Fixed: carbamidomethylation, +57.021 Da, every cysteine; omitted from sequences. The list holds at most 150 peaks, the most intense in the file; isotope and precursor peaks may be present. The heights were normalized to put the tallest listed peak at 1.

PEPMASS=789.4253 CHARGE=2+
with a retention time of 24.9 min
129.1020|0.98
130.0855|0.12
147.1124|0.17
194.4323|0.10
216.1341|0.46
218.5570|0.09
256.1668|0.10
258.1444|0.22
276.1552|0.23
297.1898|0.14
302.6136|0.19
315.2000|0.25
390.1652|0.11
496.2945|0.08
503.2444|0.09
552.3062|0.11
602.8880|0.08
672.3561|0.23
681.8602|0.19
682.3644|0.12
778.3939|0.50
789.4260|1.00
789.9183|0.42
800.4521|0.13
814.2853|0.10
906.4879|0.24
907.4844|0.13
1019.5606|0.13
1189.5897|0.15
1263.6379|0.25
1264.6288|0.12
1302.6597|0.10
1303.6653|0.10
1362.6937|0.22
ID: SKVDELKPEYIEK (0.99)
Molecular formula: C71H116N16O24
Calculated monoisotopic mass: 1576.8348 Da
Intensity explained: 81%
Taxon: Aspergillus brasiliensis
Precursor neutral mass: 1576.836 Da
Assigned peaks: 147.11 y1 | 276.16 y2 | 552.31 y4 | 778.39 y6 | 906.49 y7 | 1019.56 y8 | 1263.64 y10 | 1362.69 y11 | 681.86 y11++ | 216.13 b2 | 315.20 b3 | 672.36 b6 | 800.45 b7 | 1189.59 b10 | 129.10 y1-H2O | 130.09 y1-NH3 | 258.14 y2-H2O | 297.19 b3-H2O | 789.43 parent++ | 390.17 internal PEY | 503.24 internal PEYI | 682.36 y11++ isotope | 907.48 y7 isotope

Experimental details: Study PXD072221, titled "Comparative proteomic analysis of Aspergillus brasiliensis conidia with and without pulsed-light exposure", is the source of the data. Sample organism: Aspergillus brasiliensis CBS 101740. Proteins briefly migrated in SDS-PAGE, excised as a single band, cysteines alkylated, trypsin digested; label-free LC-MS/MS on a Q Exactive HF. Recorded for this sample: strain: CBS 101740; material: conidia; treatment: pulsed light; dose: 1.24 J/cm2. The digest was prepared with trypsin. Spectrometer: Q Exactive HF.